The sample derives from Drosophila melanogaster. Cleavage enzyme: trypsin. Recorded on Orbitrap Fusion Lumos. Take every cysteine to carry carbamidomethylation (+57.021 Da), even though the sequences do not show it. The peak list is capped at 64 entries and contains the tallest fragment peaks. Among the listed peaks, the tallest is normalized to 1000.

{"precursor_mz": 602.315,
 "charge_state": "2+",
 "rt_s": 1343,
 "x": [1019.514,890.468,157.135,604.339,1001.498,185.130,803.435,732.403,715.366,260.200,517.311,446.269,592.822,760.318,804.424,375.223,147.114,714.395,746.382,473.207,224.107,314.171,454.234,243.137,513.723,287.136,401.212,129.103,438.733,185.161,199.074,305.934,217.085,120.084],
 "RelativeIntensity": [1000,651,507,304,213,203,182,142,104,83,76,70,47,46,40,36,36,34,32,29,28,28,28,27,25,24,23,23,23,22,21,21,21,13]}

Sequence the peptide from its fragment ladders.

With a charge of 2+, the precursor at m/z 602.315 amounts to 1202.615 Da as a neutral molecule.

Take water plus a proton (19.018) as the start and read the y series from the C-terminus:
y1 147.114: +128.096 = K
y2 260.200: +113.086 = L/I
y3 375.223: +115.023 = D
y4 446.269: +71.046 = A
y5 517.311: +71.042 = A
y6 604.339: +87.028 = S
y7 732.403: +128.064 = Q
y8 803.435: +71.032 = A
y9 890.468: +87.033 = S
y10 1019.514: +129.046 = E
Last y ion to whole peptide (MH+): 184.11 = perhaps A + L/I (order unknown)

b series | from N-terminus | start H+ (1.007):
b2 185.130: +184.123 = perhaps A + L/I (order unknown)
b3 314.171: +129.041 = E
b4 401.212: +87.041 = S

The steps fix {184.123}ESAQSAADLK, where a mass stands for residues that they leave open. L = Leu or Ile.

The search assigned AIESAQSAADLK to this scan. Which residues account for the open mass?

184.123: AI, 184.121 by calculation
Whole peptide: calculated 1202.614 Da, measured 1202.615.

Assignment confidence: secure, 99%
Marked peaks: 147.114 (y(1)); 260.200 (y(2)); 375.223 (y(3)); 446.269 (y(4)); 517.311 (y(5)); 604.339 (y(6)); 732.403 (y(7)); 803.435 (y(8)); 890.468 (y(9)); 1019.514 (y(10)); 185.130 (b(2)); 314.171 (b(3)); 401.212 (b(4)); 129.103 (y(1)-H2O); 714.395 (y(7)-H2O); 715.366 (y(7)-NH3); 1001.498 (y(10)-H2O); 454.234 (b(5)-H2O); 157.135 (a(2)); 199.074 (internal ES-H2O); 217.085 (internal ES); 243.137 (internal IE); 287.136 (internal SAQ)